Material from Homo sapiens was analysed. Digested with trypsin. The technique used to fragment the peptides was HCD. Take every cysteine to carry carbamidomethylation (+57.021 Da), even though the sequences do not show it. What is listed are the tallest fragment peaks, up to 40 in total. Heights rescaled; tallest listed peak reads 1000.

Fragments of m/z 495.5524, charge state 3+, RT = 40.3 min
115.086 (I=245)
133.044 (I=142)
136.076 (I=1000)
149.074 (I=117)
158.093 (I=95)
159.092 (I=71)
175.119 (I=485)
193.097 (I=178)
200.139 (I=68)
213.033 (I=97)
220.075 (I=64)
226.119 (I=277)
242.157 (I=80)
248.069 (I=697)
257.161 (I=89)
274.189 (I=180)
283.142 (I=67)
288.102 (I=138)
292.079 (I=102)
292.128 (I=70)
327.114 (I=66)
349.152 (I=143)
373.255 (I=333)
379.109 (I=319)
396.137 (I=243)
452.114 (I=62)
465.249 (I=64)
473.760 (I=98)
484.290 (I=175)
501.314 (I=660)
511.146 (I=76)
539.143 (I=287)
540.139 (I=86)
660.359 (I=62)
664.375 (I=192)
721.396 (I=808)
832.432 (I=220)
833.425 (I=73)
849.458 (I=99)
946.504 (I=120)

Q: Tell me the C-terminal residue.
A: The residue is arginine (R).

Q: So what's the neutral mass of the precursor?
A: Subtract 1.00728 from the m/z and multiply the result by 3: 1483.635 Da.

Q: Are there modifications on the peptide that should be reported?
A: None.

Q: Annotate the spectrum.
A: 133.04 (immonium C(cam)) | 136.08 (immonium Y) | 158.09 (y1-NH3+) | 175.12 (y1+) | 220.08 (a2+) | 226.12 (int. PQ) | 248.07 (b2+) | 257.16 (y2-NH3+) | 274.19 (y2+) | 283.14 (int. PQG) | 292.08 (int. CM) | 292.13 (int. YQ) | 349.15 (int. QGY) | 373.26 (y3+) | 379.11 (b3+) | 465.25 (y8-NH3++) | 473.76 (y8++) | 484.29 (y4-NH3+) | 501.31 (y4+) | 511.15 (a4+) | 539.14 (b4+) | 664.38 (y5+) | 721.40 (y6+) | 832.43 (y7-NH3+) | 849.46 (y7+) | 946.50 (y8+)

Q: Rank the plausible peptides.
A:
#1 SCMCPQGYQVVR - 0.99